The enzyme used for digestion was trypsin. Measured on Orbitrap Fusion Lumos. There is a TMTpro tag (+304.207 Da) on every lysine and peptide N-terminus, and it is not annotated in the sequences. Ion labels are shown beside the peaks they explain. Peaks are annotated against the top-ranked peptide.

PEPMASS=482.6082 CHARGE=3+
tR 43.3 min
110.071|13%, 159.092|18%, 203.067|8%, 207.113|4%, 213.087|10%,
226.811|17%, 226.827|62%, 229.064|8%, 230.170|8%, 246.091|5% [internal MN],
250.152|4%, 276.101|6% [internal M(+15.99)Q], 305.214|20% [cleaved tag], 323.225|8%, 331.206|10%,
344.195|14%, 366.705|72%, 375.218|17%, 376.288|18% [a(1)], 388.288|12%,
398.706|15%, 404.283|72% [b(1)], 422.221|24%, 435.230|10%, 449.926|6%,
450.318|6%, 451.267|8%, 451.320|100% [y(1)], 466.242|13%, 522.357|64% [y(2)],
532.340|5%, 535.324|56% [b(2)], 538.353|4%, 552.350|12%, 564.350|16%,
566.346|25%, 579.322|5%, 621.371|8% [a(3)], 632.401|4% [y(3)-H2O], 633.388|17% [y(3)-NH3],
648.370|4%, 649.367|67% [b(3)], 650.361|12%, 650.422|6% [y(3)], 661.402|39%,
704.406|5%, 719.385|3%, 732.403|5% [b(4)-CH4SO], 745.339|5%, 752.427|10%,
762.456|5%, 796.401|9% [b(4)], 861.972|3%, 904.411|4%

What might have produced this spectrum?
#1 VMNM(+15.99)QAK	0.99